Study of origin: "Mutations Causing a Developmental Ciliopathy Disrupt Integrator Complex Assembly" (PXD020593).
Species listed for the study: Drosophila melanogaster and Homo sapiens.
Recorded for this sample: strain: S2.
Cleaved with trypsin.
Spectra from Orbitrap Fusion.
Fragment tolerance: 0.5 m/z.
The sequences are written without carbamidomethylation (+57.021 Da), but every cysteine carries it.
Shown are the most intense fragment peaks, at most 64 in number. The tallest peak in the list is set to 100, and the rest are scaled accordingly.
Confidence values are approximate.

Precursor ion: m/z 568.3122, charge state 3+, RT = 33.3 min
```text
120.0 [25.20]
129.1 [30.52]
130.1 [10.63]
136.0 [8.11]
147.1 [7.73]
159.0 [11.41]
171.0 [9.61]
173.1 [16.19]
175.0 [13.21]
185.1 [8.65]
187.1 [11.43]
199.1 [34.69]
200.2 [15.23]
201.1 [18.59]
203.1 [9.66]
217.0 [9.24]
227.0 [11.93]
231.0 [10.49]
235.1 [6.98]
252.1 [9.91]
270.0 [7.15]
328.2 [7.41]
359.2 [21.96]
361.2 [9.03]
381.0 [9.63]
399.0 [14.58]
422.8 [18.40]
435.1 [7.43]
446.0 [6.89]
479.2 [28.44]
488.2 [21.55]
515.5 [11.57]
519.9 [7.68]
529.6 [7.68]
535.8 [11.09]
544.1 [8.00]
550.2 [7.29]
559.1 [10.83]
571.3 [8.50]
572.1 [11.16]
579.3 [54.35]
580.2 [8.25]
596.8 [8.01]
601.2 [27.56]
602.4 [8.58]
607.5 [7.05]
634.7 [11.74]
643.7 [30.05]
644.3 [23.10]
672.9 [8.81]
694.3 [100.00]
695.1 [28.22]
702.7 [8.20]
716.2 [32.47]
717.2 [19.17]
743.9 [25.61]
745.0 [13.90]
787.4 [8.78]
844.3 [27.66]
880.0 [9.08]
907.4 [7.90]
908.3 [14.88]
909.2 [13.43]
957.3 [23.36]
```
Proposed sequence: ESVTESLLKDLEALR
Confidence: almost certain, 99%
Modified residues: none
Calculated mass: 1701.9149 Da
Share of listed intensity explained: 49%
Bond coverage: 13 of 14
Source protein: PHD finger protein 12 (PF1, Q9W410)
Measured neutral mass: 1701.915 Da
Peak identities: y1 (175.0); b2 (217.0); y2-H2O (270.0); y3 (359.2); b4-H2O (399.0); y7^2 (422.8); y8^2 (479.2); y4 (488.2); y9^2 (535.8); y10^2 (579.3); y5 (601.2); y5 isotope (602.4); y11^2 (643.7); b12^2 (672.9); y12^2 (694.3); y6 (716.2); y6 isotope (717.2); y13^2 (743.9); y14^2 (787.4); y7 (844.3); y8 (957.3)